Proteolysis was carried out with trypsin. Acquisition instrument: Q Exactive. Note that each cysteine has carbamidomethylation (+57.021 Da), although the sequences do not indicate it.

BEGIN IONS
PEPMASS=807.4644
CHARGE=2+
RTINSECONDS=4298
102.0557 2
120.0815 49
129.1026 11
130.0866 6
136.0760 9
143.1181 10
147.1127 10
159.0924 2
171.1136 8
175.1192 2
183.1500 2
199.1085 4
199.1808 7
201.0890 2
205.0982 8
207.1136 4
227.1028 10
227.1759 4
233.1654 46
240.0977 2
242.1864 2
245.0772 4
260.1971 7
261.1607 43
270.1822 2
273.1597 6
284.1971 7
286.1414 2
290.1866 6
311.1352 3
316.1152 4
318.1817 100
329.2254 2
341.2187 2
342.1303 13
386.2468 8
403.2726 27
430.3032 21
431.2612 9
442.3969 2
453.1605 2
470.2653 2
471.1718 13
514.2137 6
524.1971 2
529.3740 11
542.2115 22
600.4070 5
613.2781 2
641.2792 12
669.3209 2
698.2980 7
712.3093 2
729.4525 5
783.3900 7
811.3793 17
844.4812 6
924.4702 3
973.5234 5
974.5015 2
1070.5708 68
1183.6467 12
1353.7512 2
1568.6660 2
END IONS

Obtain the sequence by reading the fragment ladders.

Precursor at m/z 807.4644 and 2+, hence neutral mass 1612.914 Da.

y ions, from the C-terminus, starting at water plus a proton (19.018):
y1 147.1127: +128.0949 = K
y2 260.1971: +113.0844 = L/I
y4 430.3032: +170.1061 = a gap that could be A + V, or G + L/I
y5 529.3740: +99.0708 = V
y6 600.4070: +71.0330 = A
y7 729.4525: +129.0455 = E
y8 844.4812: +115.0287 = D
y9 973.5234: +129.0422 = E
y10 1070.5708: +97.0474 = P
y11 1183.6467: +113.0759 = L/I
y13 1353.7512: +170.1045 = a gap that could be A + V, or G + L/I
From the final y ion to the full peptide (MH+): 260.17 = a gap that could be F + L/I

The b series goes from the N-terminus, and its starting value is a proton (1.007):
b2 261.1607: +260.1534 = a gap that could be F + L/I
b3 318.1817: +57.0210 = G
b4 431.2612: +113.0795 = L/I

From these steps alone: <gap 260.1534>GLLPEDEAV<gap 170.1061>LK. Read L as L or I.

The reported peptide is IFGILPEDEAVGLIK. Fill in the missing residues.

IF weighs 260.152, for the gap of 260.1534.
GL weighs 170.106, for the gap of 170.1061.
Its calculated mass is 1612.908 Da, and the precursor gives 1612.914.

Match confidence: almost certain, 99%
Peaks accounted for:
102.0557	E immonium
120.0815	F immonium
129.1026	y1-H2O
130.0866	y1-NH3
143.1181	int GI-CO
147.1127	y1
171.1136	int GI
199.1085	int PE-CO
199.1808	int IL-CO
201.0890	int EA
205.0982	int FG
227.1028	int PE
227.1759	int IL
233.1654	a2
242.1864	y2-H2O
245.0772	int ED
260.1971	y2
261.1607	b2
270.1822	int VGL
284.1971	int GIL
290.1866	a3
316.1152	int DEA
318.1817	b3
341.2187	int AVGL
342.1303	int PED
403.2726	a4
430.3032	y4
431.2612	b4
471.1718	int PEDE
529.3740	y5
542.2115	int PEDEA
600.4070	y6
641.2792	int PEDEAV
729.4525	y7
844.4812	y8
973.5234	y9
1070.5708	y10
1183.6467	y11
1353.7512	y13